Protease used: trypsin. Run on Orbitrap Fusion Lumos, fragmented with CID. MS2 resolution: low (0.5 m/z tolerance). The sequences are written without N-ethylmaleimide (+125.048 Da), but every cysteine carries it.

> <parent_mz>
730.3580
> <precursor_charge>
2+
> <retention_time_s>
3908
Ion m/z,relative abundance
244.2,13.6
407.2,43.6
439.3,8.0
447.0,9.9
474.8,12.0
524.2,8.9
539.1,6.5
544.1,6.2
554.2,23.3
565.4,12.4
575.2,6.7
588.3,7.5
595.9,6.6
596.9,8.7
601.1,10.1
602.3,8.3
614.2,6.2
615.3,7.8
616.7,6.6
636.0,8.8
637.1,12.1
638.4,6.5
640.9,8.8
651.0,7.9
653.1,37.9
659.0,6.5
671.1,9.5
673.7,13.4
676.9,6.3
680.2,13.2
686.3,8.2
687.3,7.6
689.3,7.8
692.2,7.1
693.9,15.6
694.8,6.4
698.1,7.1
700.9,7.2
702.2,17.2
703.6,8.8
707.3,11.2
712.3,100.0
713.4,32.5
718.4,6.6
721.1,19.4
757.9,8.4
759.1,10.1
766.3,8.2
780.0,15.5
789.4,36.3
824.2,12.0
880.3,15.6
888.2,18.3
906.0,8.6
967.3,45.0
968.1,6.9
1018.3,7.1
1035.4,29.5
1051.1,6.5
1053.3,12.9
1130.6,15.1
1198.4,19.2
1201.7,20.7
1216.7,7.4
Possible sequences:
- EEAYSNIVFYPK [firm, 99%]
Modified residues: none
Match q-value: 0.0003
Observed mass: 1458.701 Da
Peak identities: 244.2 is y2, 407.2 is y3, 554.2 is y4, 653.1 is y5, 766.3 is y6, 880.3 is y7, 967.3 is y8, 1130.6 is y9, 1201.7 is y10, 1053.3 is b9, 789.4 is b7-H2O, 888.2 is b8-H2O, 1035.4 is b9-H2O, 1198.4 is b10-H2O, 721.1 is prec-H2O(2+)